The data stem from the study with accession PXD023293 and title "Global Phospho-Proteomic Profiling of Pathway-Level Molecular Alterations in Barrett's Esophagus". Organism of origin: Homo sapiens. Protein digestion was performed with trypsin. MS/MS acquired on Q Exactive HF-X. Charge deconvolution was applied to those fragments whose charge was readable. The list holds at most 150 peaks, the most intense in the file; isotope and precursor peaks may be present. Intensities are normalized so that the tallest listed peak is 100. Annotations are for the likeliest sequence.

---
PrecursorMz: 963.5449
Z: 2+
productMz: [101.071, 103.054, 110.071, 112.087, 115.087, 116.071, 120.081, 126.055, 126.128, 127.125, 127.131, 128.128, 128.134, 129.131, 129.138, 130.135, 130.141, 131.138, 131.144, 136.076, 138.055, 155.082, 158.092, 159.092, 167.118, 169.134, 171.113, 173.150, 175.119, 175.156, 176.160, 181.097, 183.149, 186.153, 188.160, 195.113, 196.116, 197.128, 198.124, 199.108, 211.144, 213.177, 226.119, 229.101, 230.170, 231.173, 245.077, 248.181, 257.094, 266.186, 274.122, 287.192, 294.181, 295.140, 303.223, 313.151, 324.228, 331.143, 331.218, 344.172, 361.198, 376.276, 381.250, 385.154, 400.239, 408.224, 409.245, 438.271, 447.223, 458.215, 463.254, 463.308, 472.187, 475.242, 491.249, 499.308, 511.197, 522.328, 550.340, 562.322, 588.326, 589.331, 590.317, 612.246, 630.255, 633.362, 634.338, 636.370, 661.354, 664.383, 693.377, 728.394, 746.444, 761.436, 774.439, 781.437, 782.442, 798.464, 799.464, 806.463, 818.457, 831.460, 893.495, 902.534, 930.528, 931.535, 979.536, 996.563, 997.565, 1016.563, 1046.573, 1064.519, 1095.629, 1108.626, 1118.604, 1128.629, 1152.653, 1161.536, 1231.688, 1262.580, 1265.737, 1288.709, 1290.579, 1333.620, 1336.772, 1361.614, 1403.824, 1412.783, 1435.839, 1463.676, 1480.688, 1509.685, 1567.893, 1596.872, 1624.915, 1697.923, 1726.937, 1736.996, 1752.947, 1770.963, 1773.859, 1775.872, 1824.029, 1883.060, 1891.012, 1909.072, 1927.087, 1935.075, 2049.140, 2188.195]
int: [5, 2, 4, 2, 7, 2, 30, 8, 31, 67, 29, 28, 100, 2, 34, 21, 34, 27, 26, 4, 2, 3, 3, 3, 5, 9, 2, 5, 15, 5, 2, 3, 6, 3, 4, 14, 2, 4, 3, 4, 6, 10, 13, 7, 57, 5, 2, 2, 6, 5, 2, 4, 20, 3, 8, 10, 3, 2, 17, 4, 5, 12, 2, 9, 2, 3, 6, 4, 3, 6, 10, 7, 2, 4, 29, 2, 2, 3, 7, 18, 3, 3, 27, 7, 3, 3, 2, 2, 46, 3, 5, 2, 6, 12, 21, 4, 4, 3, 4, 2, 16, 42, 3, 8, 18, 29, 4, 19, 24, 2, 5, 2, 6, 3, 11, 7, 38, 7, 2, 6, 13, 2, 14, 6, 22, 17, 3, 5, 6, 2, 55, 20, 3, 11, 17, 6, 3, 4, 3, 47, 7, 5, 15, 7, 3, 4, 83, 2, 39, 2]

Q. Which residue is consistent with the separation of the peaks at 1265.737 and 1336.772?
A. Subtraction gives 71.035, which matches the residue mass of alanine (A) (71.037).

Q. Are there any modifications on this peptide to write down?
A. Yes. Modification entry: a TMT 6/10/11-plex tag on the N-terminus and carbamidomethylation on C2.

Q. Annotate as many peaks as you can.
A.
175.119 → y1 +R
361.198 → y2 +W
475.242 → y3 +N
588.326 → y4 +I
798.464 → y6 +PI
996.563 → y8 +PT
1095.629 → y9 +V
1152.653 → y10 +G
1265.737 → y11 +I
1336.772 → y12 +A
1435.839 → y13 +V
331.218 → b1 +[TMT6plex]-T
491.249 → b2 +C[Carbamidomethyl]
590.317 → b3 +V
661.354 → b4 +A
774.439 → b5 +I
831.460 → b6 +G
930.528 → b7 +V
1128.629 → b9 +PT
158.092 → y1-17
344.172 → y2-17
458.215 → y3-17
781.437 → y6-17
979.536 → y8-17
303.223 → a1
463.254 → a2
562.322 → a3
633.362 → a4
746.444 → a5
902.534 → a7
324.228 → PII internal
331.143 → C[Carbamidomethyl]VA internal
409.245 → PTPI internal
438.271 → PIIN internal
522.328 → PTPII internal
636.370 → PTPIIN internal
112.087 → R-17 immonium
159.092 → W immonium
230.170 → whole tag
126.128 → reporter ion
127.125 → reporter ion
127.131 → reporter ion
128.128 → reporter ion
128.134 → reporter ion
129.131 → reporter ion
129.138 → reporter ion
130.135 → reporter ion
130.141 → reporter ion
131.138 → reporter ion
131.144 → reporter ion
231.173 → whole tag isotope
782.442 → y6-17 isotope

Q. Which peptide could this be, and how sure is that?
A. [TMT6plex]-TC[Carbamidomethyl]VAIGVPTPIINWR (99%)